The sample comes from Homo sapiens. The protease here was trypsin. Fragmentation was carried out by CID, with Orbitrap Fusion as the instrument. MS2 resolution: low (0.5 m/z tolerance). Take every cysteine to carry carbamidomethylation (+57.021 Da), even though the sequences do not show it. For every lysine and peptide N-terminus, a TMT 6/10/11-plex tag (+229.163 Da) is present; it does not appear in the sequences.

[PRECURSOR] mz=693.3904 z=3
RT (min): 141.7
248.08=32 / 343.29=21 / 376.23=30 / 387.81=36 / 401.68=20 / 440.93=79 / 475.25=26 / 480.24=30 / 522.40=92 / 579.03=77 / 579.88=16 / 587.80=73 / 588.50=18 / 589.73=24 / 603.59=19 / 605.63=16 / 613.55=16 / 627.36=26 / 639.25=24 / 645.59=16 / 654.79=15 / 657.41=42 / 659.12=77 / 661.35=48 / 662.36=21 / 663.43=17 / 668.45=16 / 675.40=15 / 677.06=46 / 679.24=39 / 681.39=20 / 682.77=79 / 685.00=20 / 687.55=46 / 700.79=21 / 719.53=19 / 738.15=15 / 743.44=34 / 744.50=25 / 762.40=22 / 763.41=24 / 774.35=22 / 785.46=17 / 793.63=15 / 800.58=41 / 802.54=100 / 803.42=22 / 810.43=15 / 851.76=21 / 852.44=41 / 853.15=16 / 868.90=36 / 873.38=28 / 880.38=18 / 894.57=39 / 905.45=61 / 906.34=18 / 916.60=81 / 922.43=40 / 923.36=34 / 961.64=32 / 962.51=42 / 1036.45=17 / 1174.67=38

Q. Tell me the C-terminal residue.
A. Lysine, written K.

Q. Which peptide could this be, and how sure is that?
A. LTWLHYLCTGEVK
How sure: very high
Next best: none close

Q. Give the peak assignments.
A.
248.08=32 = unknown / 343.29=21 = b1 / 376.23=30 = y1 / 387.81=36 = unknown / 401.68=20 = unknown / 440.93=79 = b5^2 / 475.25=26 = y2 / 480.24=30 = unknown / 522.40=92 = b6^2 / 579.03=77 = b7^2 / 579.88=16 = unknown / 587.80=73 = unknown / 588.50=18 = unknown / 589.73=24 = unknown / 603.59=19 = unknown / 605.63=16 = unknown / 613.55=16 = unknown / 627.36=26 = unknown / 639.25=24 = unknown / 645.59=16 = unknown / 654.79=15 = unknown / 657.41=42 = unknown / 659.12=77 = b8^2 / 661.35=48 = y4 / 662.36=21 = y4 isotope / 663.43=17 = unknown / 668.45=16 = y9^2 / 675.40=15 = unknown / 677.06=46 = unknown / 679.24=39 = unknown / 681.39=20 = unknown / 682.77=79 = unknown / 685.00=20 = unknown / 687.55=46 = parent-H2O^3 / 700.79=21 = unknown / 719.53=19 = unknown / 738.15=15 = b10^2 / 743.44=34 = b4 / 744.50=25 = unknown / 762.40=22 = y5 / 763.41=24 = unknown / 774.35=22 = unknown / 785.46=17 = unknown / 793.63=15 = b11-H2O^2 / 800.58=41 = unknown / 802.54=100 = b11^2 / 803.42=22 = unknown / 810.43=15 = unknown / 851.76=21 = b12^2 / 852.44=41 = unknown / 853.15=16 = unknown / 868.90=36 = y12^2 / 873.38=28 = unknown / 880.38=18 = b5 / 894.57=39 = unknown / 905.45=61 = unknown / 906.34=18 = unknown / 916.60=81 = unknown / 922.43=40 = y6 / 923.36=34 = unknown / 961.64=32 = unknown / 962.51=42 = unknown / 1036.45=17 = unknown / 1174.67=38 = unknown

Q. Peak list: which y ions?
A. y1, y2, y4, y5, y6, y9 and y12.

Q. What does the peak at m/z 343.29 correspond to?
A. mz=343.29; ion=b1; description=the first residue (L), charge 1+

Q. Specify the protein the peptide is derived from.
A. Cullin-2 (CUL2, Q13617), residues 553 to 565.